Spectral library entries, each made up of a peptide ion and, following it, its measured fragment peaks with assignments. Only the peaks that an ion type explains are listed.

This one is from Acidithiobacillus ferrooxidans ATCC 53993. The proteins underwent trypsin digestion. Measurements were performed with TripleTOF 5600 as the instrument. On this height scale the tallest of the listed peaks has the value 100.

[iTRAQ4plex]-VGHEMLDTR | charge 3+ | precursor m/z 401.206
110.07 [59] <imm(H)> / 145.11 [21] <whole tag> / 259.14 [17] <y2-NH3> / 276.17 [100] <y2> / 391.20 [10] <y3> /
410.26 [71] <a3> / 438.26 [28] <b3> / 504.28 [15] <y4> / 567.30 [22] <b4> / 635.32 [15] <y5> /
746.36 [5] <y6-H2O>
Reliability: confident

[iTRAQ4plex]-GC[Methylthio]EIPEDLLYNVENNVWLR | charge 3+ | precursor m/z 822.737
136.08 [13] <imm(Y)> / 159.09 [2] <imm(W)> / 175.12 [7] <y1> / 202.13 [4] <b1> / 214.12 [2] <int NV> /
227.10 [5] <int PE> / 272.17 [4] <int WL-CO> / 278.11 [7] <int YN> / 288.20 [5] <y2> / 300.17 [3] <int WL> /
323.13 [8] <a2> / 328.16 [4] <int NNV> / 340.13 [3] <int ENN-H2O> / 342.13 [32] <int PED> / 351.13 [11] <b2> /
358.14 [5] <int ENN> / 452.18 [19] <a3> / 455.21 [6] <int IPED> / 457.23 [10] <y7-NH3++> / 474.28 [12] <y3> /
480.17 [100] <b3> / 565.26 [17] <a4> / 573.35 [6] <y4> / 575.25 [3] <b4-H2O> / 593.26 [96] <b4> /
687.39 [7] <y5> / 690.31 [2] <b5> / 784.41 [4] <y6-NH3> / 801.44 [19] <y6> / 819.35 [5] <b6> /
912.47 [3] <y7-H2O> / 913.46 [5] <y7-NH3> / 930.48 [35] <y7> / 934.38 [55] <b7> / 1029.55 [18] <y8> /
1047.47 [21] <b8> / 1126.56 [10] <y9-NH3> / 1143.59 [29] <y9> / 1160.55 [7] <b9> / 1289.64 [8] <y10-NH3> /
1306.66 [25] <y10> / 1402.73 [2] <y11-NH3> / 1419.76 [5] <y11>
Reliability: confident

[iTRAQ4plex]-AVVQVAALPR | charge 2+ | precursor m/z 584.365
112.09 [5] <imm(R-NH3)> / 145.11 [25] <whole tag> / 171.11 [5] <int VA> / 175.12 [10] <y1> / 188.15 [29] <a1> /
216.15 [59] <b1> / 228.14 [13] <int VQ> / 255.15 [51] <y2-NH3> / 272.17 [24] <y2> / 287.22 [20] <a2> /
299.17 [10] <int QVA> / 315.21 [71] <b2> / 327.20 [15] <int VVQ> / 368.23 [7] <y3-NH3> / 370.21 [17] <int QVAA> /
385.26 [9] <y3> / 386.29 [17] <a3> / 414.28 [50] <b3> / 426.27 [6] <int VVQV> / 456.29 [14] <y4> /
527.33 [40] <y5> / 542.34 [48] <b4> / 626.40 [52] <y6> / 641.41 [25] <b5> / 712.45 [19] <b6> /
737.44 [12] <y7-NH3> / 754.46 [94] <y7> / 783.49 [14] <b7> / 853.53 [100] <y8> / 952.59 [67] <y9> /
1167.73 [82] <prec>
Reliability: confident

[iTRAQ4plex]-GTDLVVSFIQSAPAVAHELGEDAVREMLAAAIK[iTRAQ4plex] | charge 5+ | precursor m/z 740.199
110.07 [9] <imm(H)> / 120.08 [23] <imm(F)> / 169.10 [16] <int AP> / 209.10 [7] <int AH> / 267.11 [6] <int HE> /
268.16 [11] <int PAV> / 291.21 [31] <y1> / 303.18 [5] <b2> / 338.14 [9] <int AHE> / 339.20 [8] <int APAV> /
400.20 [6] <b3-H2O> / 404.30 [17] <y2> / 418.20 [100] <b3> / 475.34 [11] <y3> / 503.29 [9] <a4> /
531.29 [94] <b4> / 546.37 [8] <y4> / 602.36 [9] <a5> / 605.30 [6] <int PAVAHE> / 617.40 [9] <y5> /
630.35 [66] <b5> / 729.43 [20] <b6> / 798.43 [47] <b7-H2O> / 816.46 [11] <b7> / 945.51 [11] <b8-H2O> /
1034.54 [9] <y18++> / 1316.79 [7] <y11> / 1617.88 [7] <y14> / 1730.95 [10] <y15> / 1859.98 [13] <y16> /
2335.24 [5] <y21>
Reliability: confident